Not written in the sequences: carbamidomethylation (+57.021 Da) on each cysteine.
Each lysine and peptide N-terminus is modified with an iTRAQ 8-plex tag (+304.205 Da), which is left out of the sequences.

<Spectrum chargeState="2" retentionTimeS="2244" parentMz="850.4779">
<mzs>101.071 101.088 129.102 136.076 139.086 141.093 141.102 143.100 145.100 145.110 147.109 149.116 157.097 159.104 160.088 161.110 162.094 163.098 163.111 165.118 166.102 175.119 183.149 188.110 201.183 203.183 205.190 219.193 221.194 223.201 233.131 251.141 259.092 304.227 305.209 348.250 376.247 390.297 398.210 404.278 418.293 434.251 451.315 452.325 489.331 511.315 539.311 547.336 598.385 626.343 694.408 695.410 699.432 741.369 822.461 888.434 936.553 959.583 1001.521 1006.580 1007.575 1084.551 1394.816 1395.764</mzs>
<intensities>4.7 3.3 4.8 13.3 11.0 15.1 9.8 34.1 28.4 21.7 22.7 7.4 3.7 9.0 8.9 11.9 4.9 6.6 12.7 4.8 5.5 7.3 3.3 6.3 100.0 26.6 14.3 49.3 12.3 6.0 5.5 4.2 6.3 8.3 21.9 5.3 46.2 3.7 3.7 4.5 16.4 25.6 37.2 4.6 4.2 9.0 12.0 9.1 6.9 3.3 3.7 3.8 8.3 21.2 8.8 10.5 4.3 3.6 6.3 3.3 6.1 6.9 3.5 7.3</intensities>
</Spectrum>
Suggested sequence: AYSDFLTFK
Probability correct: 99%
Other candidates: none in contention
Mods: only the fixed ones; Calculated monoisotopic mass: 1698.9442 Da; Explained intensity: 26%; Source protein: Photosystem I P700 chlorophyll a apoprotein A1 (psaA, B0JUY0); Location: 268-276; Precursor neutral mass: 1698.941 Da
Peak labels: y(1) at 451.315, y(2) at 598.385, y(3) at 699.432, y(5) at 959.583, b(1) at 376.247, b(2) at 539.311, b(3) at 626.343, b(4) at 741.369, b(5) at 888.434, b(6) at 1001.521, b(7)-18 at 1084.551, a(1) at 348.250, a(2) at 511.315, imm Y at 136.076, intact tag at 305.209

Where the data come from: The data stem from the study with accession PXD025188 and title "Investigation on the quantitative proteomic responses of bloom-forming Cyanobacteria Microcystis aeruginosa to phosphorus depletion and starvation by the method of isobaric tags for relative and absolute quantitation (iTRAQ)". Derived from Microcystis aeruginosa. Conditions of this sample: strain: FACHB-905; material: cells; medium: BG-11 with varied phosphorus; time: 7 days; mixed conditions: phosphorus 5.4 mg/L (2 replicates), 0.054 mg/L (3 replicates), 0 mg/L (3 replicates); fraction: SCX fraction 6. Digest: trypsin. Acquisition: HCD on Q Exactive HF.